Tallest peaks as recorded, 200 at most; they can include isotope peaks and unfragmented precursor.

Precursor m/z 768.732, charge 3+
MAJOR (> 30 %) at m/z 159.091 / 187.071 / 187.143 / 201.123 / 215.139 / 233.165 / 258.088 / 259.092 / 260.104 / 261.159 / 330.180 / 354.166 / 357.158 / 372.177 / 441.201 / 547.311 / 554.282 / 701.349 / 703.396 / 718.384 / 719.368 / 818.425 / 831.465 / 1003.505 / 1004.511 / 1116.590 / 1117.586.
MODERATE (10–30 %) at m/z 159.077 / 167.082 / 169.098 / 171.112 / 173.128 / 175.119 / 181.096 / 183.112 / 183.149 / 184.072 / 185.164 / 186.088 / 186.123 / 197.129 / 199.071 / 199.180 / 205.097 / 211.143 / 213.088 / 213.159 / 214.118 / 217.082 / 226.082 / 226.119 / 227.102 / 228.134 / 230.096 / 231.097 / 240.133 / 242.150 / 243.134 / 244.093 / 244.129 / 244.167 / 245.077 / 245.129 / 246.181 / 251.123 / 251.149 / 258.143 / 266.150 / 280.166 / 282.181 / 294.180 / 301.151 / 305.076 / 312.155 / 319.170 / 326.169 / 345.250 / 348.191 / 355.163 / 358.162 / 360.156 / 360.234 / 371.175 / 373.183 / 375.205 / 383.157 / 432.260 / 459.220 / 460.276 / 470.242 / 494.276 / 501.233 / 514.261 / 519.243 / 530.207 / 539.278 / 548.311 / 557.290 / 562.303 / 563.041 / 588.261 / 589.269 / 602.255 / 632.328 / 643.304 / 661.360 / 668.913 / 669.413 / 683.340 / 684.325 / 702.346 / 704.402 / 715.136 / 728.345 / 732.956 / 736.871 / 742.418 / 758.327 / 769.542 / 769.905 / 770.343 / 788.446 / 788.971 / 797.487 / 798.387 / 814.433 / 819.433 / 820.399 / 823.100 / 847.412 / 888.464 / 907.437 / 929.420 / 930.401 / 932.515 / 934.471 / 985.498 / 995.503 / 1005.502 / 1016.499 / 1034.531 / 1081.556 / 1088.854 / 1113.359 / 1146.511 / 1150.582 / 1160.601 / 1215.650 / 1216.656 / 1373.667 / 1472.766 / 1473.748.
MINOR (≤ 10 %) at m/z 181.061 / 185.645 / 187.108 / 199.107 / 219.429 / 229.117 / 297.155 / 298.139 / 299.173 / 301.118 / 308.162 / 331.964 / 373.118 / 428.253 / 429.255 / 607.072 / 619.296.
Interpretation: EEIFLSIPC[Carbamidomethyl]VLGQN[Deamidated]GVSDVVK [99%]
Modifications: carbamidomethylation on C9 and deamidation on N14; Elemental formula: C102H166N24O34S; Calculated mass: 2303.1719 Da; Intensity explained: 31%; Cleavages seen: 14 of 20; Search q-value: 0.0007; Protein: Lactate dehydrogenase C (LDHC, A0AC11EIN3); Residues: 285-305; Species: Ovis aries; Order not fixed by the main ion series: E1-I3, P8-C9, G12-Q13, G15-V16, V20-K21
Fragment ions:
246.18,y2
345.25,y3
173.13,y3^2
460.28,y4
547.31,y5
703.40,y7
818.43,y8
1003.51,y10
1116.59,y11
1215.65,y12
736.87,y14^2
372.18,b3
519.24,b4
632.33,b5
719.37,b6
985.50,y10-H2O
354.17,b3-H2O
501.23,b4-H2O
701.35,b6-H2O
814.43,b7-H2O
226.12,int. GVS-H2O
244.13,int. GVS
299.17,int. LGQ
330.18,int. FLS-H2O
348.19,int. FLS
357.16,int. PC[Carbamidomethyl]V
371.18,int. IPC[Carbamidomethyl]
470.24,int. IPC[Carbamidomethyl]V
358.16,int. PC[Carbamidomethyl]V M+1
548.31,y5 M+1
702.35,b6-H2O M+1
704.40,y7 M+1
819.43,y8 M+1
1004.51,y10 M+1
1117.59,y11 M+1
1216.66,y12 M+1

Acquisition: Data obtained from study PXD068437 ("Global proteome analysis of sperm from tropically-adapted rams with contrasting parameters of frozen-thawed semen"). Sample source (organism): Ovis aries. Recorded for this sample: strain: hair sheep. Proteolysis was carried out with trypsin. Measured on Q Exactive Plus.